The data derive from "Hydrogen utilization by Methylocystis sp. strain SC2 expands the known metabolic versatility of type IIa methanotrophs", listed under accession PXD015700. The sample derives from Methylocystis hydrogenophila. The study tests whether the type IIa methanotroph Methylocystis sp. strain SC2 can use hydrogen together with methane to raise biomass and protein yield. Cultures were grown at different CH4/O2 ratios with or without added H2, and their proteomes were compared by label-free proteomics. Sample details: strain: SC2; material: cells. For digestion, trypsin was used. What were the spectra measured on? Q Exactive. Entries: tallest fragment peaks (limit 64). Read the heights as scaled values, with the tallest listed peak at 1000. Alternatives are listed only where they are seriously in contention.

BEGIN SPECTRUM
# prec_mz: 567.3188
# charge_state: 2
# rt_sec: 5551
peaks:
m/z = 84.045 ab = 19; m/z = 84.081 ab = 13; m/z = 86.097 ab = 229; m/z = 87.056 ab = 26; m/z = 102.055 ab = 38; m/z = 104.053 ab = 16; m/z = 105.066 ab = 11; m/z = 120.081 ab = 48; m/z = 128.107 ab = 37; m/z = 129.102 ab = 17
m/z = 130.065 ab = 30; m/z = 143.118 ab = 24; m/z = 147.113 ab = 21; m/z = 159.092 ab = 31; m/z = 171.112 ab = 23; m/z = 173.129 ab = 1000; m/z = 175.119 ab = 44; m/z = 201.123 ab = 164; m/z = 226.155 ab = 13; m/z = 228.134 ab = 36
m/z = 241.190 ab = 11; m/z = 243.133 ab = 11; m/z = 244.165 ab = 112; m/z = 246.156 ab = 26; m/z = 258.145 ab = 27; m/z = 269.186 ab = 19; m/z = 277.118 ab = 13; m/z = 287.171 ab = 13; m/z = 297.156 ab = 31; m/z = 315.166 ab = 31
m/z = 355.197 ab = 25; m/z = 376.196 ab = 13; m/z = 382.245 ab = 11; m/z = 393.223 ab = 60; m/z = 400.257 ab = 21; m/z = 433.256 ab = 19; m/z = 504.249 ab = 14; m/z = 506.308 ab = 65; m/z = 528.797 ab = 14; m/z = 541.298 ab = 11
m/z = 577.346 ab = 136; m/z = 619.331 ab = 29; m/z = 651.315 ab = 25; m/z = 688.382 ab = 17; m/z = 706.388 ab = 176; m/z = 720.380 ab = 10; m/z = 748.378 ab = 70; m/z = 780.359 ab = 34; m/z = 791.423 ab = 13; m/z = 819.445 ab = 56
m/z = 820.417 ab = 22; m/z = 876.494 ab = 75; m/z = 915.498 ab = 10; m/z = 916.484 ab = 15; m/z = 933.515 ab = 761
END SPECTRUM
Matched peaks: 84.05 immonium E-H2O; 86.10 immonium L/I; 102.06 immonium E; 120.08 immonium F; 143.12 internal IG-CO; 171.11 internal IG; 173.13 a2; 175.12 y1; 201.12 b2; 228.13 internal IGG; 243.13 internal LE; 246.16 y2; 258.15 b3; 287.17 a4; 297.16 b4-H2O; 315.17 b4; 376.20 y3-NH3; 393.22 y3; 506.31 y4; 577.35 y5; 688.38 y6-H2O; 706.39 y6; 876.49 y8; 915.50 y9-H2O; 916.48 y9-NH3; 933.52 y9
Rank 1: SIGGLEALFAR
Confidence: firm, 99%
PTMs: none
Bonds covered: 9 of 10
Termini: one end was not made by the enzyme
Order not fixed by the main ion series: S1-I2